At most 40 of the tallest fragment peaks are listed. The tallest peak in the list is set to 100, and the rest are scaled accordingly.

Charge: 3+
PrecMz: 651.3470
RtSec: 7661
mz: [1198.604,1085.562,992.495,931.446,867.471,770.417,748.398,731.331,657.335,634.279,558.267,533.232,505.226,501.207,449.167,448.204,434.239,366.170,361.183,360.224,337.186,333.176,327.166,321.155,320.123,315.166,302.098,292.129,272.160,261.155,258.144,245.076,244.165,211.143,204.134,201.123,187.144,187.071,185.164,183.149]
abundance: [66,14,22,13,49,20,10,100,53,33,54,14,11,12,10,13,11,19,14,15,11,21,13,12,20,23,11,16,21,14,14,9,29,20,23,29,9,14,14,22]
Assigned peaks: 558.267 (y4), 657.335 (y5 +V), 770.417 (y6 +L), 867.471 (y7 +P), 434.239 (y7++), 1085.562 (b9), 321.155 (y2-NH3), 501.207 (internal AYHE)
Ranked matches: {"LKAYHELTEPLVGYYR": "very likely"}
Modified residues: none; Formula: C92H138N22O25; Calculated mass: 1951.0203 Da; Mass error: -0.6 ppm; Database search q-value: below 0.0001; Neutral mass: 1951.019 Da
Looks chimeric with: SGLSLAVKPGISLPTGDADR (3+, m/z 652.02): 258.144 (b3), 361.183 (y3), 533.232 (y5), 634.279 (y6), 731.331 (y7), 931.446 (y9), 1198.604 (y12)

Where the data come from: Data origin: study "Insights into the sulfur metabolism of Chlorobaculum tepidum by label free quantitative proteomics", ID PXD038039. Sample: Chlorobaculum tepidum TLS. Enzyme used for proteolysis: trypsin. Precursor fragmentation: HCD.